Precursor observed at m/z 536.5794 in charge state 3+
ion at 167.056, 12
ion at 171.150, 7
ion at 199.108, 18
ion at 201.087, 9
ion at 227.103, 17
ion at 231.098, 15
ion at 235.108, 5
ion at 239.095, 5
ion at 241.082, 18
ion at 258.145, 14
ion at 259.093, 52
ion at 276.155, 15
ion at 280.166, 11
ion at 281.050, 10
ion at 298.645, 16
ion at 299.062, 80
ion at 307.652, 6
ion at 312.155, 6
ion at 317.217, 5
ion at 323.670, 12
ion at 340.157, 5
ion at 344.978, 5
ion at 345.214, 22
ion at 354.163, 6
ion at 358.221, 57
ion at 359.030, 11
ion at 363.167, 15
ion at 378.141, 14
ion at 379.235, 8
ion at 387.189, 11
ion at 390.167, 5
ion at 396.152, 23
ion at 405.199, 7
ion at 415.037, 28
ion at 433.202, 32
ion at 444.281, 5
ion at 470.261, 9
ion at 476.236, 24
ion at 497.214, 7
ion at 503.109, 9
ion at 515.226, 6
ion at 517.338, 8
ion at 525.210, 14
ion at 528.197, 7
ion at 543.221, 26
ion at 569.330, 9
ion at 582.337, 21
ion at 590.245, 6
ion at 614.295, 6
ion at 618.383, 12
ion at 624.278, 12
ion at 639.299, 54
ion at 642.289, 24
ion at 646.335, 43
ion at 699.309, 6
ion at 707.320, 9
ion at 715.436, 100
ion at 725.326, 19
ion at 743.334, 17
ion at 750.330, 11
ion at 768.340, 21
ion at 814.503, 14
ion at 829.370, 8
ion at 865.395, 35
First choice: EEHFVTPEYAEEK
Confidence in the match: near certain, 99%
Modifications: none; Molecular formula: C72H102N16O26; Theoretical neutral mass: 1606.7151 Da; Explained intensity: 49%; Backbone bonds with an ion: 10 of 12; Source protein: 4-diphosphocytidyl-2-C-methyl-D-erythritol kinase (ispE, O67060); Position in protein: 180-192; Order not shown by the fragments: E12-K13
Annotation:
mz,ion
199.108,internal TP
201.087,internal AE
227.103,internal PE
231.098,a2
235.108,internal YA
241.082,b2-18
258.145,y2-18
259.093,b2
276.155,y2
363.167,b6-18(2+)
378.141,b3-18
387.189,y3-18
390.167,internal PEY
396.152,b3
405.199,y3
433.202,y7(2+)
476.236,y4
515.226,a4
525.210,b4-18
543.221,b4
590.245,internal PEYAE
614.295,a5
624.278,b5-18
639.299,y5
642.289,b5
725.326,b6-18
743.334,b6
750.330,y6-18
768.340,y6
865.395,y7
Another precursor seems to contribute: EEVPTSIAVK/2 at m/z 536.80, with y3 317.217, y5 517.338, y6 618.383, y7 715.436, y8 814.503

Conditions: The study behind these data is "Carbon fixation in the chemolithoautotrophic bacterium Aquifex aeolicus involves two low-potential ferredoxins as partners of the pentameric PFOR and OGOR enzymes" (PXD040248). Sample: Aquifex aeolicus. Experimental condition: strain: VF5; material: cells; medium: SME mineral medium with thiosulfate under H2/CO2; time: late exponential phase; extract: total protein extract (5% SDS), S-Trap digestion. Protease: trypsin. Fragmentation by HCD; spectra measured on Q Exactive.